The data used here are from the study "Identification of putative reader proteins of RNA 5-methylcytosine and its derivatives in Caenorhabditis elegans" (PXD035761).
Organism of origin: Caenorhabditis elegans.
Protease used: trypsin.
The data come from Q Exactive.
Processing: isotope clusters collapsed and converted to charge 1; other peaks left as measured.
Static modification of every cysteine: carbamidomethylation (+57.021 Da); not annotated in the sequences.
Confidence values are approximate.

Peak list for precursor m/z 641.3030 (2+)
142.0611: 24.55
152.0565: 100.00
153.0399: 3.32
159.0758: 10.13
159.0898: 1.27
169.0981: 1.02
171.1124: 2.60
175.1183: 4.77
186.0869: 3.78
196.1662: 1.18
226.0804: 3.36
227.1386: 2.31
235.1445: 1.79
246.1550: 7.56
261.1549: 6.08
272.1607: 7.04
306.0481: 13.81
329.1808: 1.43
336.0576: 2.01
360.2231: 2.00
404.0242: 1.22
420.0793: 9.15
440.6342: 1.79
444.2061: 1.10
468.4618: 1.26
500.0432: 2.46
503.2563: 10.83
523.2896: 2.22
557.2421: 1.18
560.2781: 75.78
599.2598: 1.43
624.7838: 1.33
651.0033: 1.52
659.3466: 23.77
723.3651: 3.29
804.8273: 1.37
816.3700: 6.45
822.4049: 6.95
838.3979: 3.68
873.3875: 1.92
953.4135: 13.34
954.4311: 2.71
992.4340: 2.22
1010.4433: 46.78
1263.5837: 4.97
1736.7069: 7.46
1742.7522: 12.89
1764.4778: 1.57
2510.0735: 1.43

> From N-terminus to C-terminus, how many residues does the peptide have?
It contains 12 residues.

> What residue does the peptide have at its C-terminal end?
K = lysine.

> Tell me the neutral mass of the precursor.
It is 1280.591 Da, since (m/z − 1.00728) × 2 gives that value.

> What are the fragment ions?
159.0758 b(2), 261.1549 y(2), 272.1607 b(3), 329.1808 b(4), 360.2231 y(3), 444.2061 b(5), 523.2896 y(4), 723.3651 y(6), 838.3979 y(7), 953.4135 y(8), 992.4340 y(9)-H2O, 1010.4433 y(9)

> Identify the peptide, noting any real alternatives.
TGLGN(+0.98)DAEYVNK
Match probability: 99%

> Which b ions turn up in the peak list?
b2, b3, b4 and b5.

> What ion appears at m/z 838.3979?
m/z 838.3979 is y(7): the last 7 residues (DAEYVNK), charge 1+.

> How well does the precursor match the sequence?
Calculation gives m/z 641.3015, hence an error of +2.3 ppm.

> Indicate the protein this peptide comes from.
26S proteasome non-ATPase regulatory subunit 1 (rpn-2, Q18115), residues 111 to 122.